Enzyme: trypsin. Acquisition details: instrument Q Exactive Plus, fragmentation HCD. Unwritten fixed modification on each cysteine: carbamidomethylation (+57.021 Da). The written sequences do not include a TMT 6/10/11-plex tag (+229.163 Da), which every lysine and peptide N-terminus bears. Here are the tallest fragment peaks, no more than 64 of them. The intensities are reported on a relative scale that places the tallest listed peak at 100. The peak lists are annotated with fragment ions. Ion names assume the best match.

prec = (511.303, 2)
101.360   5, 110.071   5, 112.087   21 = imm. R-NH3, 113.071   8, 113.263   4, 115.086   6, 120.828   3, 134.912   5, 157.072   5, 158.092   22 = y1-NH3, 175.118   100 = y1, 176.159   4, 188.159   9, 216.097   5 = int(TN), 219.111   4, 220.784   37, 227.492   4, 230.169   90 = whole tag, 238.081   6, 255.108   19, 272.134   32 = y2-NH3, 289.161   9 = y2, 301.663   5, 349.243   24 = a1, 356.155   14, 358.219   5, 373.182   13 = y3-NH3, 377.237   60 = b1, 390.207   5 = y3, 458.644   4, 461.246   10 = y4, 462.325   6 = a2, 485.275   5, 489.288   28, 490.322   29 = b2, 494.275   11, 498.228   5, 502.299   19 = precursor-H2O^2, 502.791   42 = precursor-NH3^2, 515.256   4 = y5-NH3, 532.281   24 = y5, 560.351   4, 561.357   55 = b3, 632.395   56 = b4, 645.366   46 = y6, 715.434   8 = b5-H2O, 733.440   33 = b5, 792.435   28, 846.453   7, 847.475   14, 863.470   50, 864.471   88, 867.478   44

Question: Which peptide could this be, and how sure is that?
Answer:
* FIAATNR (confidence 99%)

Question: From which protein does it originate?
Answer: Sigma-54-dependent Fis family transcriptional regulator (DQK91_18050, A0A6P1ZEE8), residues 289 to 295 (shared; other genes: 3).